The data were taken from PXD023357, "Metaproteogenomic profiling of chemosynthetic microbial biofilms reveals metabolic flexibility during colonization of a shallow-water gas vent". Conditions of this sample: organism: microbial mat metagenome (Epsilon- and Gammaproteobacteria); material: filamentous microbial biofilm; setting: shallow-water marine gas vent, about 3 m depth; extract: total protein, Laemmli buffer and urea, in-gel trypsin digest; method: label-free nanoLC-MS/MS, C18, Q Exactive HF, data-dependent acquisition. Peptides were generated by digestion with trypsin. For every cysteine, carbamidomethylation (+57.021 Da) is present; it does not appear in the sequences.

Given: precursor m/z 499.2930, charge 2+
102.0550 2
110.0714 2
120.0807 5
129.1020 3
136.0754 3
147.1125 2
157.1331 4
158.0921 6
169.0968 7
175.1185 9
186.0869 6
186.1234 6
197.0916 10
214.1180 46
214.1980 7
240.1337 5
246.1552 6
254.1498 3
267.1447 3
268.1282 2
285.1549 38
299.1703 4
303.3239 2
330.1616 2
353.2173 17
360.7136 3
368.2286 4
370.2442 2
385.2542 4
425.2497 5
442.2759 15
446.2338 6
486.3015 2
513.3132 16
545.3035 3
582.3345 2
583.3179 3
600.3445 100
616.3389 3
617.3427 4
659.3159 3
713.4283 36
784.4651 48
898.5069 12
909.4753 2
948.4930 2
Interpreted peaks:
158.09	y1-17
175.12	y1
186.09	internal-NA
186.12	a2
197.09	b2-17
214.12	b2
267.14	b3-18
268.13	b3-17
285.15	b3
299.17	internal-NAL
368.23	y3-17
385.25	y3
425.25	y4-17
442.28	y4
513.31	y5
582.33	y6-18
583.32	y6-17
600.34	y6
713.43	y7
784.47	y8
898.51	y9
Best hit: VNALSAGPIR 50%; or VNAISAGPIR 50%
Mass alone cannot separate the I and L versions.
Precursor neutral mass: 996.571 Da